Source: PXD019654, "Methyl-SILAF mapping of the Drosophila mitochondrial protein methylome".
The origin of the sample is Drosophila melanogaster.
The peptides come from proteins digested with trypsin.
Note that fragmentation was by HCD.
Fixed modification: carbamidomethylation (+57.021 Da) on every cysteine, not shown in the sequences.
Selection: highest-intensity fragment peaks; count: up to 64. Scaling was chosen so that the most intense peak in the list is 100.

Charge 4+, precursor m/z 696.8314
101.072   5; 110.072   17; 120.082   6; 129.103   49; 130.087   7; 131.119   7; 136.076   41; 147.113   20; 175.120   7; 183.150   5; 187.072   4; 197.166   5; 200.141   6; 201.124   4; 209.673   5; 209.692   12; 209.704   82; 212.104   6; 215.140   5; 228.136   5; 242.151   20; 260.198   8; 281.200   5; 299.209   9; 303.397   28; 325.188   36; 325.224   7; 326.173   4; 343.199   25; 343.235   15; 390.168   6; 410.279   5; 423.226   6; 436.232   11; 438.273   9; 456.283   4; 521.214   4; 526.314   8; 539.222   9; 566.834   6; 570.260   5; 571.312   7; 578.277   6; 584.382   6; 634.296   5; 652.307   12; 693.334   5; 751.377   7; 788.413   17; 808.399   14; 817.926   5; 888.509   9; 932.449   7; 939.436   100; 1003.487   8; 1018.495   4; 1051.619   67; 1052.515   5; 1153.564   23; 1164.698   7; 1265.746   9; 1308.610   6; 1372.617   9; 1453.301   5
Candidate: NEHGTIVGYQNAKPYEGENLM[Oxidation]FEK [90%]
Mass error: +3.7 ppm | Intensity explained: 26% | Bonds covered: 8 of 23 | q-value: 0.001 | Protein's organism: Drosophila melanogaster | Precursor neutral mass: 2783.296 Da | Order not fixed by the main ion series: N1-T5, Y9-K13, P14-L20, F22-E23
Annotated peaks: {"129.103": "y1-H2O", "136.076": "Y immonium", "147.113": "y1", "110.072": "H immonium", "808.399": "b8", "652.307": "b6", "1372.617": "y11", "539.222": "b5", "751.377": "b7", "130.087": "y1-NH3", "1308.610": "y11-CH4SO", "423.226": "y3", "120.082": "F immonium", "570.260": "y4", "634.296": "b6-H2O", "101.072": "Q immonium", "521.214": "b5-H2O"}